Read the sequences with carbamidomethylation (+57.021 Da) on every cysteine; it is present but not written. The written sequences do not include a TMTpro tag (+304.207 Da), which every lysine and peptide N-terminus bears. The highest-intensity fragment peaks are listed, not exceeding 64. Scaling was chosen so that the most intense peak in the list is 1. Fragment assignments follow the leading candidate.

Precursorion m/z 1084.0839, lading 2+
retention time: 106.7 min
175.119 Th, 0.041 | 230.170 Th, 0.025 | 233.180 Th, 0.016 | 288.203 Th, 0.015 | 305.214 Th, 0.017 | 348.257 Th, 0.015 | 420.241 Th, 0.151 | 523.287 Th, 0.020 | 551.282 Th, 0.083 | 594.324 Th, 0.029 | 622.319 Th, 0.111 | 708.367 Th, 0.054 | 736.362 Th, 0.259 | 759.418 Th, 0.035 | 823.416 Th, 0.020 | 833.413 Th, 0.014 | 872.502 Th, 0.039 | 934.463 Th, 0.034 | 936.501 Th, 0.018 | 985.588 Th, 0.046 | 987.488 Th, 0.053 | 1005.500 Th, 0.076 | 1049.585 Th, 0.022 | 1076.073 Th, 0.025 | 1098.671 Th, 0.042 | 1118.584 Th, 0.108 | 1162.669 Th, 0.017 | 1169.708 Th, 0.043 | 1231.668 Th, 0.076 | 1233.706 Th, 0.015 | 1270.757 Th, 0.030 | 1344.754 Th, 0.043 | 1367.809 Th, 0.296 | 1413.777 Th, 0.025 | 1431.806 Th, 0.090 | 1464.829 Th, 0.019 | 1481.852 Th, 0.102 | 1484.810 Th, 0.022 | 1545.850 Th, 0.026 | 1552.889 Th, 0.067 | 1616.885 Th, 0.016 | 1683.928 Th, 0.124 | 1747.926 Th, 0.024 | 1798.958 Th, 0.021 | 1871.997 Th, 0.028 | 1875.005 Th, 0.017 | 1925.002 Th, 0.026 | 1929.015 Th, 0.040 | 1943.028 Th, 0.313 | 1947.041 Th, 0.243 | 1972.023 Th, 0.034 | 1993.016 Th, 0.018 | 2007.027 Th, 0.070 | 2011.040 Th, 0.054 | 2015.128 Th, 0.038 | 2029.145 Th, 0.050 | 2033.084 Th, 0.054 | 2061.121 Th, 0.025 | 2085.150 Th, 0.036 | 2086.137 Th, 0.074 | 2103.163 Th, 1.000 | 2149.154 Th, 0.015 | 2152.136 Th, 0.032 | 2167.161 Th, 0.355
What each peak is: 175.119 = y(1); 288.203 = y(2); 305.214 = intact tag; 420.241 = b(1); 523.287 = a(2); 551.282 = b(2); 594.324 = a(3); 622.319 = b(3); 708.367 = a(4); 736.362 = b(4); 759.418 = y(7)-64; 823.416 = y(7); 833.413 = b(5); 872.502 = y(8)-64; 934.463 = b(6); 936.501 = y(8); 985.588 = y(9)-64; 987.488 = b(7)-18; 1005.500 = b(7); 1049.585 = y(9); 1098.671 = y(10)-64; 1118.584 = b(8); 1162.669 = y(10); 1169.708 = y(11)-64; 1231.668 = b(9); 1233.706 = y(11); 1270.757 = y(12)-64; 1344.754 = b(10); 1367.809 = y(13)-64; 1413.777 = b(11)-18; 1481.852 = y(14)-64; 1484.810 = b(12)-18; 1545.850 = y(14); 1552.889 = y(15)-64; 1616.885 = y(15); 1683.928 = y(16)-64; 1747.926 = y(16); 2167.161 = parent
Possible peptides:
1) DMANPTALLLSAVMM[+15.9949]LR	about even
2) DMANPTALLLSAVM[+15.9949]MLR	about even
Organism: Rattus norvegicus; Precursor neutral mass: 2166.153 Da

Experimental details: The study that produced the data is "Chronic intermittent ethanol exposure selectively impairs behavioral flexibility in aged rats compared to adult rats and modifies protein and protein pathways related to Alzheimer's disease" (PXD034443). Species: Rattus norvegicus. Sample conditions: material: hippocampus; time: aged (70 weeks old at start); tmt mix: ethanol gavage and water gavage rats; fraction: 3. Proteins were digested with trypsin. For these measurements the instrument was Q Exactive HF.